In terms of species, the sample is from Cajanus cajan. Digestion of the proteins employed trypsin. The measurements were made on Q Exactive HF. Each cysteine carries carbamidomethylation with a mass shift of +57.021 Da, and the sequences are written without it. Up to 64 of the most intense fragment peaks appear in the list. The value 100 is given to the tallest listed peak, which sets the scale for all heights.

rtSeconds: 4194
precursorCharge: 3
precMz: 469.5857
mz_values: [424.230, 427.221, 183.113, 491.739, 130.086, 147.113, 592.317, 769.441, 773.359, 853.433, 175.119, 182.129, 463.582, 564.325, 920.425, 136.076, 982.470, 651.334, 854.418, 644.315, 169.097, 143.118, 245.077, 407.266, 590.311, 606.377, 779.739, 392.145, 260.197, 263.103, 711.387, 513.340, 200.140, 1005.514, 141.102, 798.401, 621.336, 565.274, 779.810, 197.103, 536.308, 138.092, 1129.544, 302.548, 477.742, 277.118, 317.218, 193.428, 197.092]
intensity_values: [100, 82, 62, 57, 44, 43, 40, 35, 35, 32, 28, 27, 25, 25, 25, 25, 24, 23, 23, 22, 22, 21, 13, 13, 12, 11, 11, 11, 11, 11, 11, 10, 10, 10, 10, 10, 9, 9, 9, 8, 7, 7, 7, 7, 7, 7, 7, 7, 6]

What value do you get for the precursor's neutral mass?
First m/z − 1.00728, then × 3: 1405.735 Da.

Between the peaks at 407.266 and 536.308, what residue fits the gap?
The difference is 129.042, which corresponds to glutamate (E), residue mass 129.043.

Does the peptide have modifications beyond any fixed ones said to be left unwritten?
No, nothing to report.

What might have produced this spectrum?
* QVGRPAFDEFLK (secure)

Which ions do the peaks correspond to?
mz,ion
424.23,b4-NH3
427.22,b8-H2O 2+
491.74,b9-H2O 2+
130.09,y1-NH3
147.11,y1
592.32,b6-NH3
853.43,b8-H2O
463.58,parent-H2O 3+
982.47,b9-H2O
651.33,y5
854.42,b8-NH3
169.10,int PA
245.08,int DE
407.27,y3
590.31,y10 2+
392.15,int FDE
260.20,y2
263.10,int FD
200.14,a2
141.10,int PA-CO
798.40,y6
565.27,b10-H2O 2+
536.31,y4
1129.54,b10-H2O
277.12,int EF

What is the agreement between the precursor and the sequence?
A theoretical m/z of 469.5857 puts the error at -0.1 ppm.